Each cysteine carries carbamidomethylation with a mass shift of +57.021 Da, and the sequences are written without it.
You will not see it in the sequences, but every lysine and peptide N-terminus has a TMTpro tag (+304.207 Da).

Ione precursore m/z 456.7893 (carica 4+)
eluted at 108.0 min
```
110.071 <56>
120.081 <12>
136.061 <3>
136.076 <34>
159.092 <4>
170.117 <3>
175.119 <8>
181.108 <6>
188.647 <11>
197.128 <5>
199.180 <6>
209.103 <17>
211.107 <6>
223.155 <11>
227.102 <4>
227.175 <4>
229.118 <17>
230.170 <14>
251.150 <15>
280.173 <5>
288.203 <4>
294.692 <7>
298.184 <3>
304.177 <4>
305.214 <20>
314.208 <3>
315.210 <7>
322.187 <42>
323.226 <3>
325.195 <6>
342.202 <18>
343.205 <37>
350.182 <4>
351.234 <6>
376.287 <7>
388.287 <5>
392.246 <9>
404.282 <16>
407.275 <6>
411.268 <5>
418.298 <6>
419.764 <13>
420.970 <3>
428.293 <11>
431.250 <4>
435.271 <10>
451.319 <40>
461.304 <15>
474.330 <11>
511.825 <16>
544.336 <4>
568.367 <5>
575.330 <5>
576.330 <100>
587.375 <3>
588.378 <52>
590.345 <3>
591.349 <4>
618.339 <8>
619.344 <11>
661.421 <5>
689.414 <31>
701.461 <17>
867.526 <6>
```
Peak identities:
y1 +K	451.319
y2 +H	588.378
y2(2+)	294.692
y3 +L	701.461
y3(2+)	351.234
y4(2+) +H	419.764
y6(2+) +LA	511.825
y7(2+) +I	568.367
b1 +V	404.282
b2 +G	461.304
b3 +D	576.330
b4 +L	689.414
a1	376.287
a4	661.421
AH-CO internal	181.108
LI-CO internal	199.180
AH internal	209.103
HL-CO internal	223.155
LI internal	227.175
DL internal	229.118
HL internal	251.150
LAH internal	322.187
DLI internal	342.202
ILAH internal	435.271
Imm-H	110.071
cleaved tag	305.214
Leading candidate: VGDLILAHLHK
Reliability: confident
Modified residues: only the fixed ones | Monoisotopic mass: 1823.1278 Da | Precursor mass error: +0.1 ppm | Explained intensity: 66% | Cleavages seen: 9 of 10 | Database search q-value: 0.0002 | Protein match: mRNA export factor GLE1 (GLE1, Q53GS7) | Organism: Homo sapiens | Precursor neutral mass: 1823.128 Da | Residues the ladder does not order: L6-A7

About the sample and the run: Sample source (organism): Homo sapiens. The digesting enzyme was trypsin. MS instrument: Orbitrap Exploris 480 | fragmentation: HCD.